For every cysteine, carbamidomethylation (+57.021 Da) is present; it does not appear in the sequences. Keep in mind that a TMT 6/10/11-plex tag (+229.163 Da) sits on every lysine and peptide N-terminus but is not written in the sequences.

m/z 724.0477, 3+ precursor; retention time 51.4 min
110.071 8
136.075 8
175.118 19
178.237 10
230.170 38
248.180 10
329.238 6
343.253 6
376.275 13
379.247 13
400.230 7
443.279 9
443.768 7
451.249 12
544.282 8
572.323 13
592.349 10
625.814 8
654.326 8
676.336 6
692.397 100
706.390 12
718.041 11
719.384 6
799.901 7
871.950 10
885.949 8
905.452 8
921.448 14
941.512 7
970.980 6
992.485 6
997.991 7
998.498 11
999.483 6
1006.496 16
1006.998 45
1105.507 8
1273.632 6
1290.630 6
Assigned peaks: immonium Y at 136.075, y1 at 175.118, tag ion at 230.170, b1 at 329.238, y4^2 at 379.247, y3 at 400.230, b2 at 443.279, y5^2 at 443.768, b3 at 572.323, parent-18^3 at 718.041, b4 at 719.384, y11^2 at 799.901, b11^2 at 885.949, b6 at 905.452, y13^2 at 921.448, b7 at 992.485, b13^2 at 998.498
Leading candidate: VNEFGESYEEKPQR 0.99
Mods: only the fixed ones; Chemical formula: C90[13C]8H150N22[15N]2O31; Monoisotopic mass: 2169.1108 Da; Mass error: +4.8 ppm; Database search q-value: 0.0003; Protein: Lipid scramblase CLPTM1L (CLPTM1L, A0ABI7VSQ5); Stretches of unproven order: G5-E6, Y8-E9, P12-Q13

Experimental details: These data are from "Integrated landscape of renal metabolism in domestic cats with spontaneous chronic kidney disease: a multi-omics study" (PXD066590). The biological source of the sample is Felis catus. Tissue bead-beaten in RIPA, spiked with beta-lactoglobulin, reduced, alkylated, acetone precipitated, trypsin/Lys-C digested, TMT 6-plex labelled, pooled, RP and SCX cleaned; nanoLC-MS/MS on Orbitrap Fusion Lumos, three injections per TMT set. Experimental condition: material: kidney cortex. Protease used: trypsin. The instrument was Orbitrap Fusion Lumos.